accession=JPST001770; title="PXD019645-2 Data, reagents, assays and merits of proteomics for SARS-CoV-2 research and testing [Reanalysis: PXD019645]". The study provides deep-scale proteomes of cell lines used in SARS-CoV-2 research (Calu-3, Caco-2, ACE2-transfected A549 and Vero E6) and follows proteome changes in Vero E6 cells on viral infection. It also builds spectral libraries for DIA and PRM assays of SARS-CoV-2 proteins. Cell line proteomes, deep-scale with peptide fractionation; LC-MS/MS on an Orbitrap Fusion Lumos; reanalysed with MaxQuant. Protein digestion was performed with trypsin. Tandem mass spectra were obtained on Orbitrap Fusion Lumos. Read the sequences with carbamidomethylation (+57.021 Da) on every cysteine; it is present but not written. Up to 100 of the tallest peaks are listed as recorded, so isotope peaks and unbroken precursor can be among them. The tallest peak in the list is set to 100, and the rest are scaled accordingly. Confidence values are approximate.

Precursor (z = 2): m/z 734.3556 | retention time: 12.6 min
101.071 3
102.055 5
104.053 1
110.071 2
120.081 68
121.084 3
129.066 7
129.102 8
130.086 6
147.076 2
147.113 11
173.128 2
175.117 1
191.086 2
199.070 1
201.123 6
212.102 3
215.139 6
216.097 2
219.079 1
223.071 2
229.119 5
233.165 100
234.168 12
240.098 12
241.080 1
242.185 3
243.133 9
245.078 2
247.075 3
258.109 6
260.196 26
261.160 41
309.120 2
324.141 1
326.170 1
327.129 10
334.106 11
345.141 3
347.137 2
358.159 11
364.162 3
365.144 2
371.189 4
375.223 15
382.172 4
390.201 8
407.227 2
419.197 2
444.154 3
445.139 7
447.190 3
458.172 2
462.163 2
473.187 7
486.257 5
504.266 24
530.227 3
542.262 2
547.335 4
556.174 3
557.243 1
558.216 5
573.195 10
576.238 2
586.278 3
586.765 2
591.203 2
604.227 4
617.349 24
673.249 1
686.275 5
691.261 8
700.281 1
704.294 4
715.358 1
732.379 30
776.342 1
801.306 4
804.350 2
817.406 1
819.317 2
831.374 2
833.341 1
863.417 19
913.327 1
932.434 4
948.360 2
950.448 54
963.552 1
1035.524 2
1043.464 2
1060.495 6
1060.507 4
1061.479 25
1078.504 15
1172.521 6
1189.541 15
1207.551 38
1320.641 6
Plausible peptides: {"FLEQSMDIEDLK": "confident"}
Molecular formula: C64H102N14O23S
Calculated monoisotopic mass: 1466.6963 Da
Error: +0.2 ppm
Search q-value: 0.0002
Neutral mass: 1466.697 Da
Order taken from the database: none
Marked peaks:
ion	m/z
y1	147.113
y2	260.196
y3	375.223
y4	504.266
y5	617.349
y6	732.379
y7	863.417
y8	950.448
y9	1078.504
y10	1207.551
y11	1320.641
b2	261.160
b3	390.201
y1-H2O	129.102
y1-NH3	130.086
y2-H2O	242.185
y4-H2O	486.257
y8-H2O	932.434
y9-H2O	1060.495
y9-NH3	1061.479
y10-H2O	1189.541
b7-H2O	833.341
a2	233.165
SM-CO internal	191.086
DI-CO internal	201.123
LE-CO internal	215.139
QS internal	216.097
SM internal	219.079
DI internal	229.119
EQ-H2O internal	240.098
LE internal	243.133
ED internal	245.078
MD internal	247.075
EQ internal	258.109
EQS-H2O internal	327.129
SMD internal	334.106
EQS internal	345.141
QSM internal	347.137
DIE internal	358.159
LEQ internal	371.189
SMDI internal	447.190
QSMD internal	462.163
DIED internal	473.187
Q immonium	101.071
E immonium	102.055
M immonium	104.053
F immonium	120.081
F immonium M+1	121.084
a2 M+1	234.168